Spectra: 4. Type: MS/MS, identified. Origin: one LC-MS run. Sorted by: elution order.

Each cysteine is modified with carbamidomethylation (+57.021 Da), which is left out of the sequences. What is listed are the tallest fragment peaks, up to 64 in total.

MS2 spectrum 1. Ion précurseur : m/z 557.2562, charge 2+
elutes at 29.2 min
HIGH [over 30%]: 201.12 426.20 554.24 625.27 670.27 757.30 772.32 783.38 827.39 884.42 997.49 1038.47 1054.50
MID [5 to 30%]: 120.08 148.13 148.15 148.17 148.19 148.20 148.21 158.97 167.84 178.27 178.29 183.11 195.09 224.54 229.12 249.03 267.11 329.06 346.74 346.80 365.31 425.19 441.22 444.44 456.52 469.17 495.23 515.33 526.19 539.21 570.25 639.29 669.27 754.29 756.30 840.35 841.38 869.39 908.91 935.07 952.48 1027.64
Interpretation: EVISDEHGID
Confidence: 0.99
Other contenders: -
Intensity explained: 36%; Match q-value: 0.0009; Order not shown by the fragments: E1-V2
Ions assigned: a2 = 201.12, b2 = 229.12, z4 = 425.19, y4 = 441.22, internal SDEH = 469.17, z5 = 554.24, y5 = 570.25, z6 = 669.27, y7-H2O = 754.29, z7 = 756.30, y7 = 772.32, c7 = 827.39, z8 = 869.39, c8 = 884.42, c9 = 997.49

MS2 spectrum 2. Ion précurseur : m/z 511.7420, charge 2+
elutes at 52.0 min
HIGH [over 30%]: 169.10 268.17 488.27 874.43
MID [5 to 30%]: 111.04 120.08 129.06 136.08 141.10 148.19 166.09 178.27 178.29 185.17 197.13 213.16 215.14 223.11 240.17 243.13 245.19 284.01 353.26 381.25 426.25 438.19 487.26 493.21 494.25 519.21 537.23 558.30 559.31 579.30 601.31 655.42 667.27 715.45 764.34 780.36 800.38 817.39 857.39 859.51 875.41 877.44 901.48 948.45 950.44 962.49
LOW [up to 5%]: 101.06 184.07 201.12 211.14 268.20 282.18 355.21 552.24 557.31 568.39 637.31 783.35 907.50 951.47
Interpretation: EIIDNSQGF
Confidence: 0.99
Other contenders: -
Intensity explained: 31%; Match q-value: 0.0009; Order not shown by the fragments: E1-I2, S6-Q7
Ions assigned: immonium F = 120.08, y1 = 166.09, a2 = 215.14, y2 = 223.11, b2 = 243.13, y4 = 438.19, c4 = 488.27, z5+H = 537.23, y5 = 552.24, c5-H = 601.31, y6 = 667.27, z7 = 764.34, y7 = 780.36, b7-NH3 = 783.35, b7 = 800.38, c7 = 817.39, b8 = 857.39, c8 = 874.43, y8-H2O = 875.41

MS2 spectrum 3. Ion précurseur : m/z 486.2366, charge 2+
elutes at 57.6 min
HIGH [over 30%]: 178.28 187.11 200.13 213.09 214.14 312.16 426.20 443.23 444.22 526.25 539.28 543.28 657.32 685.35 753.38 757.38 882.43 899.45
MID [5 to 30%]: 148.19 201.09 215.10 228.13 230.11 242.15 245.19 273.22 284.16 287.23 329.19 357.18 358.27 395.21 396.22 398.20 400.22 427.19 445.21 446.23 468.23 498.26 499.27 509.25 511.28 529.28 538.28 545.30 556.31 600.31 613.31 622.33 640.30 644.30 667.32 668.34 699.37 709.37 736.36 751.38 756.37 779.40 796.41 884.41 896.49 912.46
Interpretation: DVPDVNLEA
Confidence: 0.99
Other contenders: -
Intensity explained: 56%; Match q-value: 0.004; Order not shown by the fragments: D1-V2
Ions assigned: a2 = 187.11, y2-H2O = 201.09, internal PD = 213.09, b2 = 215.10, internal NL = 228.13, a3 = 284.16, b3 = 312.16, c3 = 329.19, internal NLE = 357.18, internal PDVN = 426.20, c4 = 444.22, y4 = 446.23, a5 = 498.26, b5 = 526.25, z5 = 529.28, internal PDVNL = 539.28, c5 = 543.28, y5 = 545.30, b6 = 640.30, z6 = 644.30, c6 = 657.32, b7-NH3 = 736.36, b7 = 753.38, y7 = 757.38, b8 = 882.43, c8 = 899.45

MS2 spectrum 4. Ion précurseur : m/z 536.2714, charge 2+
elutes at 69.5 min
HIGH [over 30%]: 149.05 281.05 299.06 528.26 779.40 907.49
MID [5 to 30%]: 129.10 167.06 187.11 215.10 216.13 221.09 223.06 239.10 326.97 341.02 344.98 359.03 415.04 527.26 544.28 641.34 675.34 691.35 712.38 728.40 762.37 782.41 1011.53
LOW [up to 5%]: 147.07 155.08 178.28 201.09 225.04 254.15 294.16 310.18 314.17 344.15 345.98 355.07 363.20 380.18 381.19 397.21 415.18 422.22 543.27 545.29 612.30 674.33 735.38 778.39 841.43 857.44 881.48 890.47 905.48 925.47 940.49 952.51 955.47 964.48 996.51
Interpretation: DVEAIFSKY
Confidence: 0.99
Other contenders: -
Intensity explained: 41%; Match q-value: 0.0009; Order not shown by the fragments: none
Ions assigned: a2 = 187.11, b2 = 215.10, z2 = 294.16, y2 = 310.18, internal EAI = 314.17, b3 = 344.15, internal FSK = 363.20, y3-NH3 = 380.18, z3 = 381.19, y3 = 397.21, b4 = 415.18, b5 = 528.26, y4 = 544.28, z5 = 641.34, b6 = 675.34, c6-H = 691.35, z6 = 712.38, y6 = 728.40, b7 = 762.37, c7-H = 778.39, c7 = 779.40, z7 = 841.43, y7 = 857.44, b8 = 890.47, c8 = 907.49, z8 = 940.49

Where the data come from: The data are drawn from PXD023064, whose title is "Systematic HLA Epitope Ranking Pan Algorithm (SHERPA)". The sample analysed here came from Homo sapiens. No protease was used to prepare these peptides. Mass spectrometer Orbitrap Fusion Lumos, fragmentation EThcD.